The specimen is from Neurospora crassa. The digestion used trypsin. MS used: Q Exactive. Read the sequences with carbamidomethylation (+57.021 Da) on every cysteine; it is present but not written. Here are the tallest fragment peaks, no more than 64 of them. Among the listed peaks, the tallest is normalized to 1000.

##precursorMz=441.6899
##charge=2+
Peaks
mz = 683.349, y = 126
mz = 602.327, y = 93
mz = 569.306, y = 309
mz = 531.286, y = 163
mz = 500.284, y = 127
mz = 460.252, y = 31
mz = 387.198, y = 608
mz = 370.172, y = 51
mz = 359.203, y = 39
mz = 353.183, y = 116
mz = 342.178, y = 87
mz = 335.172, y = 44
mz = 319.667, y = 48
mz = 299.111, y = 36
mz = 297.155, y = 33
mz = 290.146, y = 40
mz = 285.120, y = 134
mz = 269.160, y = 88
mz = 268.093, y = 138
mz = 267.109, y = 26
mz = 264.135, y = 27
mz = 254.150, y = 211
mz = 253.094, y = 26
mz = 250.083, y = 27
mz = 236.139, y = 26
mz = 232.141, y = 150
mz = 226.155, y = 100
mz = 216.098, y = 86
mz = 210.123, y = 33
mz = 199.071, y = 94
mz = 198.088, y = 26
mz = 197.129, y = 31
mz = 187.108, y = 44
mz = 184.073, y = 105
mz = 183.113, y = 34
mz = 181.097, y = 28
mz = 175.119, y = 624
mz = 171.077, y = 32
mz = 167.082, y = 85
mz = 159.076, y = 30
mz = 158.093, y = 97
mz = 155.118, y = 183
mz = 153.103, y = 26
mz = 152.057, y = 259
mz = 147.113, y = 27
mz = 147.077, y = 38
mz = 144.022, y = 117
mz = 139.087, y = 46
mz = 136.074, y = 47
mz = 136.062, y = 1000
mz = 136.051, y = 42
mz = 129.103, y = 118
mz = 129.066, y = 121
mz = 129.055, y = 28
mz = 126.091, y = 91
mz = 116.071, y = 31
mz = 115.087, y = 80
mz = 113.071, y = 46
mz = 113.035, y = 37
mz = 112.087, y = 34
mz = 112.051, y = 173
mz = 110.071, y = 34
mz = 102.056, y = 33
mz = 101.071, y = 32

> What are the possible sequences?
{"TNS[+79.9663]LPDR": "confident, 99%"}

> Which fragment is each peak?
R-NH3 immonium at 112.087 | y1-NH3 at 158.093 | y1 at 175.119 | b2-H2O at 198.088 | b2-NH3 at 199.071 | b2 at 216.098 | b3-H3PO4 at 285.120 | y2 at 290.146 | y6-H3PO4++ at 342.178 | y3-NH3 at 370.172 | y3 at 387.198 | y4 at 500.284 | y5-H3PO4 at 569.306 | y6-H3PO4 at 683.349